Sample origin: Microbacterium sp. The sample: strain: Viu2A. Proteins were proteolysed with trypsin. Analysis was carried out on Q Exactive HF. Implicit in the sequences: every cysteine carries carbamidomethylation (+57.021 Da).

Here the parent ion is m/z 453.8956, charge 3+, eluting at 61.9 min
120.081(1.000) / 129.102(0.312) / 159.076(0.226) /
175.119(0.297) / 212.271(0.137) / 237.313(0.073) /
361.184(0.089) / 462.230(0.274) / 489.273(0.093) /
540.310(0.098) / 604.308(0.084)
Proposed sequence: KAGVTM(+15.99)FFTGER [fairly confident]
PTMs: oxidation on M6; Chemical formula: C60H94N16O18S; Monoisotopic mass: 1358.6653 Da; Precursor error: -0.2 ppm; Matched intensity: 77%; Bonds covered: 4 of 11; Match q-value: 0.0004; Source protein: Bifunctional phosphoribosylaminoimidazolecarboxamide formyltransferase/IMP cyclohydrolase (purH, A0ACD4B8Z2); Measured neutral mass: 1358.665 Da
Identified fragments: 175.119 y1 +R, 361.184 y3 +GE, 462.230 y4 +T, 604.308 b6, 120.081 b3-H2O^2, 540.310 b6-CH4SO, 159.076 int. TG